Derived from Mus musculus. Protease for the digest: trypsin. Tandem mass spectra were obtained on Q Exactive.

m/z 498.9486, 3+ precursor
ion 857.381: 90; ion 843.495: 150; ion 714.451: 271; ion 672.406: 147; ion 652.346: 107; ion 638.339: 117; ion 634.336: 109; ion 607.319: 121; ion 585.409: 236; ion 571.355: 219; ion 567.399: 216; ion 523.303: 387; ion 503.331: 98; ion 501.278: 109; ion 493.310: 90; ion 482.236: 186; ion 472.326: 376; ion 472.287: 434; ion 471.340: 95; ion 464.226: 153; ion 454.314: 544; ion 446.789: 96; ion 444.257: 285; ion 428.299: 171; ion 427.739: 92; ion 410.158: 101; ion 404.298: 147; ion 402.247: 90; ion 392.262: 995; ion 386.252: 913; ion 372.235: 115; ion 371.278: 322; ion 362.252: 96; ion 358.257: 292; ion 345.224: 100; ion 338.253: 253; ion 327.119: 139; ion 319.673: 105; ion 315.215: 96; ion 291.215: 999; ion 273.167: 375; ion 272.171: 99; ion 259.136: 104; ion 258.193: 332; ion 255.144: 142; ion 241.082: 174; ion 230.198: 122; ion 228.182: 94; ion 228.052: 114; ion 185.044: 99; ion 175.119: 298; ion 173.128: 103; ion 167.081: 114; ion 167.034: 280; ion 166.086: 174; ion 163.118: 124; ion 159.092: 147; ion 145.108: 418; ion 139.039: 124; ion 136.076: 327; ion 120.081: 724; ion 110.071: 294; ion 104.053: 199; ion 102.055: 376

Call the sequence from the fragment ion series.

The precursor ion at m/z 498.9486 carries charge 3+, so its neutral mass is 1493.824 Da.

y series read C-terminus first; origin at water plus a proton (19.018):
y1 291.215: +272.197 = K(+144.10)
y2 392.262: +101.047 = T
y3 523.303: +131.041 = M
y4 652.346: +129.043 = E
Gap from the last y ion to MH+: 842.49 = unidentified residues

b series read N-terminus first; origin at a proton (1.007):
b1 258.193: +257.186 = L/I with the terminal +144.10
b2 371.278: +113.085 = L/I
b3 472.326: +101.048 = T
b4 585.409: +113.083 = L/I
b5 714.451: +129.042 = E
b6 843.495: +129.044 = E

The matched sequence, [iTRAQ4plex]-LITLEEEMTK[iTRAQ4plex], has a theoretical mass of 1493.825 Da. Telling L from I takes more than these masses.

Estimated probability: 99%
Fragment assignments: E immonium 102.055; M immonium 104.053; cleaved tag 145.108; a1 230.198; b1 258.193; y1 291.215; b2 371.278; y2 392.262; b3-H2O 454.314; b3 472.326; y3 523.303; b4-H2O 567.399; b4 585.409; y4-H2O 634.336; y4 652.346; b5 714.451; b6 843.495